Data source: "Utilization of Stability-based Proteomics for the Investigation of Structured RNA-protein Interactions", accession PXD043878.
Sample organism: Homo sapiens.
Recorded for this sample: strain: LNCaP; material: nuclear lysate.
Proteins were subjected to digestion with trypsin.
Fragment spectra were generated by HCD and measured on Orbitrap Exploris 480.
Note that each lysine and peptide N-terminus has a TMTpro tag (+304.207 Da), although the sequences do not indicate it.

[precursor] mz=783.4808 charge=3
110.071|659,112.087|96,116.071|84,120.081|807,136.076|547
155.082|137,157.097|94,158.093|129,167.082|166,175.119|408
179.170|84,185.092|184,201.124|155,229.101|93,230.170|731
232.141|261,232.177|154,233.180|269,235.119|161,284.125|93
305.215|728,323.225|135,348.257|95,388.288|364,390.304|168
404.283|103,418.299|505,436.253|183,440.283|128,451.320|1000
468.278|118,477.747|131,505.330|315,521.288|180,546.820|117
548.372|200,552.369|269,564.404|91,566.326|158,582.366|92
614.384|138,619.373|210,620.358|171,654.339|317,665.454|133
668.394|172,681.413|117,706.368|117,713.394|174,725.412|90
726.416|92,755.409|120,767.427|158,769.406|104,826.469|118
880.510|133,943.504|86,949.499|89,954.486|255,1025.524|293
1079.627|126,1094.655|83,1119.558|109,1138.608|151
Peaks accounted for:
| m/z | ion |
|---|---|
| 451.32 | y_1 +K |
| 564.40 | y_2 +L |
| 665.45 | y_3 +T |
| 468.28 | b_1 +Y |
| 654.34 | b_3 +AD |
| 767.43 | b_4 +L |
| 880.51 | b_5 +L |
| 440.28 | a_1 |
| 136.08 | imm(Y) |
| 305.22 | intact tag |
Sequence: YADLLLEKETLK
P(correct): 99%
Other candidates: none found
Mods: only the fixed ones | Chemical formula: C90[13C]21H185N17[15N]6O30 | Monoisotopic mass: 2347.4184 Da | Precursor error: +0.9 ppm | Intensity explained: 24% | Bonds covered: 7 of 11 | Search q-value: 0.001 | Protein's organism: Homo sapiens